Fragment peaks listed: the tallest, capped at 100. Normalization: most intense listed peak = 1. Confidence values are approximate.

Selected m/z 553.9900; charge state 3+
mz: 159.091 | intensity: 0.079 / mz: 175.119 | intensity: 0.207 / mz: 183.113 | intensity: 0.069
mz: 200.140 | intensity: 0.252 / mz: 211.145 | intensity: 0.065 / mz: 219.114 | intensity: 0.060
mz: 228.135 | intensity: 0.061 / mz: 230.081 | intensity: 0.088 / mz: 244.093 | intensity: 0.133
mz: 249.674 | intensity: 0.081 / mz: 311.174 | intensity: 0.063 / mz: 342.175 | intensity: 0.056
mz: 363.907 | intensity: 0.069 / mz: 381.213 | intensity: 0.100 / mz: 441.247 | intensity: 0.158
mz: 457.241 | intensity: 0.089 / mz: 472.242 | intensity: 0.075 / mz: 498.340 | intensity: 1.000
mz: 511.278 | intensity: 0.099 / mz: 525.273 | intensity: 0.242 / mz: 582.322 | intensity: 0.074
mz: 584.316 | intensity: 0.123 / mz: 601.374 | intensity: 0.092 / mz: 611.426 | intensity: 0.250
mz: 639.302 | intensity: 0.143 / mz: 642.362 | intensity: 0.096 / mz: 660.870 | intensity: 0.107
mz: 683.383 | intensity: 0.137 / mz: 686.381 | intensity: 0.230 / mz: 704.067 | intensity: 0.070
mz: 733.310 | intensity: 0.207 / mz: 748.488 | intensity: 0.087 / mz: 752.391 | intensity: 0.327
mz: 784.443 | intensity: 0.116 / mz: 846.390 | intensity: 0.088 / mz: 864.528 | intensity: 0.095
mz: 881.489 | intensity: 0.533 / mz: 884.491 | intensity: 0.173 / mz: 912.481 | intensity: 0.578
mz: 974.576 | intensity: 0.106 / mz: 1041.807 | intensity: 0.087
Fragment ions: 175.119 is y(1) | 183.113 is b(2)-H2O | 211.145 is internal LP | 249.674 is y(4)++ | 498.340 is y(4) | 525.273 is b(9)++ | 611.426 is y(5) | 686.381 is b(6) | 748.488 is y(6) | 884.491 is a(8) | 912.481 is b(8) | 974.576 is y(8)
Putative IDs:
  SLRDLTPEHLPLLR (prob. 0.90)
Modifications: none | Elemental formula: C74H126N22O21 | Mass error: +0.8 ppm | Explained intensity: 46% | Protein match: m7GpppX diphosphatase (Dcps, Q9DAR7) | Position in protein: 228-241

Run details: Origin (species): Mus musculus. Proteins were proteolysed with trypsin. Precursors were fragmented using HCD; instrument: Orbitrap Exploris 480.